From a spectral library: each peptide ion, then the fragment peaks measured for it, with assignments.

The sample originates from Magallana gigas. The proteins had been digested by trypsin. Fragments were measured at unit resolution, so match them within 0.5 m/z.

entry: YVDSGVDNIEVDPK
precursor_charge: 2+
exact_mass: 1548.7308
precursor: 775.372
msms:
  - mz: 235.15
    relInt: 14
    assignment: "a2"
  - mz: 244.14
    relInt: 29
    assignment: "y2"
  - mz: 263.16
    relInt: 11
    assignment: "b2"
  - mz: 359.29
    relInt: 31
    assignment: "y3"
  - mz: 378.18
    relInt: 17
    assignment: "b3"
  - mz: 458.23
    relInt: 12
    assignment: "y4"
  - mz: 522.12
    relInt: 14
    assignment: "b5"
  - mz: 587.24
    relInt: 36
    assignment: "y5"
  - mz: 588.23
    relInt: 10
    assignment: "y5 M+1"
  - mz: 603.31
    relInt: 8
    assignment: "b6-H2O"
  - mz: 621.11
    relInt: 23
    assignment: "b6"
  - mz: 622.23
    relInt: 8
    assignment: "b6 M+1"
  - mz: 644.37
    relInt: 27
    assignment: "y12++"
  - mz: 662.50
    relInt: 10
  - mz: 700.44
    relInt: 9
    assignment: "y6"
  - mz: 712.14
    relInt: 12
  - mz: 722.71
    relInt: 11
  - mz: 733.63
    relInt: 11
  - mz: 734.41
    relInt: 9
  - mz: 736.34
    relInt: 19
    assignment: "b7"
  - mz: 737.34
    relInt: 12
  - mz: 739.47
    relInt: 11
  - mz: 740.61
    relInt: 17
  - mz: 748.42
    relInt: 9
  - mz: 751.35
    relInt: 22
  - mz: 753.70
    relInt: 15
  - mz: 757.25
    relInt: 27
  - mz: 758.17
    relInt: 11
  - mz: 763.89
    relInt: 12
  - mz: 765.76
    relInt: 31
  - mz: 766.59
    relInt: 46
    assignment: "precursor-H2O++"
  - mz: 814.29
    relInt: 32
    assignment: "y7"
  - mz: 815.40
    relInt: 16
    assignment: "y7 M+1"
  - mz: 838.59
    relInt: 32
  - mz: 889.22
    relInt: 15
  - mz: 908.75
    relInt: 36
  - mz: 924.68
    relInt: 9
  - mz: 929.36
    relInt: 100
    assignment: "y8"
  - mz: 930.38
    relInt: 31
    assignment: "y8 M+1"
  - mz: 931.50
    relInt: 16
  - mz: 946.38
    relInt: 9
    assignment: "b9-NH3"
  - mz: 963.44
    relInt: 20
    assignment: "b9"
  - mz: 964.35
    relInt: 16
    assignment: "b9 M+1"
  - mz: 1028.45
    relInt: 23
    assignment: "y9"
  - mz: 1029.44
    relInt: 10
    assignment: "y9 M+1"
  - mz: 1037.47
    relInt: 8
  - mz: 1046.68
    relInt: 11
  - mz: 1085.48
    relInt: 36
    assignment: "y10"
  - mz: 1086.45
    relInt: 16
    assignment: "y10 M+1"
  - mz: 1092.47
    relInt: 21
    assignment: "b10"
  - mz: 1093.41
    relInt: 19
  - mz: 1094.40
    relInt: 10
  - mz: 1100.15
    relInt: 24
  - mz: 1101.09
    relInt: 10
  - mz: 1172.49
    relInt: 34
    assignment: "y11"
  - mz: 1173.50
    relInt: 24
  - mz: 1174.46
    relInt: 11
  - mz: 1191.45
    relInt: 37
    assignment: "b11"
  - mz: 1192.43
    relInt: 20
    assignment: "b11 M+1"
  - mz: 1287.53
    relInt: 63
    assignment: "y12"
  - mz: 1288.50
    relInt: 44
    assignment: "y12 M+1"
  - mz: 1289.45
    relInt: 10
  - mz: 1306.50
    relInt: 61
    assignment: "b12"
  - mz: 1307.59
    relInt: 41
    assignment: "b12 M+1"
Confidence in the match: very high